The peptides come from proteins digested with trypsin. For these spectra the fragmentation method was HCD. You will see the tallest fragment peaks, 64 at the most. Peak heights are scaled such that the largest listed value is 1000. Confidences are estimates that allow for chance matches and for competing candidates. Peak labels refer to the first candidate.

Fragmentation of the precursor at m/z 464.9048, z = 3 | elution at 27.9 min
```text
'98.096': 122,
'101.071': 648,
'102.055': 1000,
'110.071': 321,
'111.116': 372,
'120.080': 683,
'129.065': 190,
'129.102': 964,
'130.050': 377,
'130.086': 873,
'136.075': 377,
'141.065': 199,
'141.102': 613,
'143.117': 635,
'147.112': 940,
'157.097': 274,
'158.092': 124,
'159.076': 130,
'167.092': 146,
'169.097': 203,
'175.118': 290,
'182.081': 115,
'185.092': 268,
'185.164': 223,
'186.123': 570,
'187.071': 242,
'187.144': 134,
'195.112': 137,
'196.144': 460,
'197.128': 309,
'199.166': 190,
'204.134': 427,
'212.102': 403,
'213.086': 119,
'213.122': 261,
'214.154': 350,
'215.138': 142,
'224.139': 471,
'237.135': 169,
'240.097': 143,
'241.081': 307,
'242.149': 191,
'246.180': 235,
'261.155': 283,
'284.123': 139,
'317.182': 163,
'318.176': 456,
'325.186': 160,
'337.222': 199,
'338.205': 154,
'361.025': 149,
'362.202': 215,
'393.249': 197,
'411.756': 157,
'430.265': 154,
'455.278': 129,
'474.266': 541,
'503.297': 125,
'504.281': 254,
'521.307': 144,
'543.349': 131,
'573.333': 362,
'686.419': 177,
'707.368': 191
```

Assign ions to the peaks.
- imm E, 102.055
- y1-H2O, 129.102
- y1, 147.112
- y1-NH3, 130.086
- imm F, 120.080
- imm Q, 101.071
- b2-H2O++, 141.102
- b1, 186.123
- y3++, 197.128
- y4++, 261.155
- y4-NH3, 504.281
- y2, 246.180
- y3, 393.249
- y6, 707.368
- y4, 521.307
- y4-H2O, 503.297

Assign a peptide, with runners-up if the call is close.
(+57.02)-KLEEEGEQFVK 85%